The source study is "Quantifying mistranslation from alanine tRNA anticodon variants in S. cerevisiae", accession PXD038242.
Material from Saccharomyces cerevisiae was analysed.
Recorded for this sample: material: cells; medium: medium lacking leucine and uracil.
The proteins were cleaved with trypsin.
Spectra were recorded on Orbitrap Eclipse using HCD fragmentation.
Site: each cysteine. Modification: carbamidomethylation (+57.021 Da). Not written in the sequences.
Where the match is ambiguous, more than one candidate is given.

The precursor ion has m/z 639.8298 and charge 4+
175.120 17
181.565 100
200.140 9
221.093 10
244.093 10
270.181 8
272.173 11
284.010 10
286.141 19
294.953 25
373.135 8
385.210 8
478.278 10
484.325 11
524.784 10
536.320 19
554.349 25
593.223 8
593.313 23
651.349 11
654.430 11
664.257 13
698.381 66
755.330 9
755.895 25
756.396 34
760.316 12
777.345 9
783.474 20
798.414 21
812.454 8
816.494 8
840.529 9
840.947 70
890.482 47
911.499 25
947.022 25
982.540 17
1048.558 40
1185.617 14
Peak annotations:
mz,ion
175.120,y1 +R
536.320,y4 +VYV
651.349,y5 +D
798.414,y6 +F
911.499,y7 +L
1048.558,y8 +H
524.784,y8 2+
1185.617,y9 +H
593.313,y9 2+
698.381,y11 2+ +PI
755.895,y12 2+ +D
840.947,y13 2+ +K(+42.01)
890.482,y14 2+ +V
947.022,y15 2+ +L
982.540,y16 2+ +A
221.093,b2 +YG
593.223,b5 +NEE
664.257,b6 +A
777.345,b7 +L
760.316,b7-NH3
244.093,internal-NE
270.181,internal-VK(+42.01)
286.141,internal-K(+42.01)D
373.135,internal-NEE
385.210,internal-VK(+42.01)D
756.396,y12 2+ M+1
Ranked matches: {"YGNEEALVK(+42.01)DPIHHLFDVYVR": 0.99}
PTMs: acetylation on K9
Mass error: +3.6 ppm
Intensity explained: 68%
Bond coverage: 14 of 20
Protein: Arginine--tRNA ligase, cytoplasmic (YDR341C, Q05506)
Organism: Saccharomyces cerevisiae
Residues whose order the peaks leave open: Y1-G2, N3-E5, P11-I12, V18-V20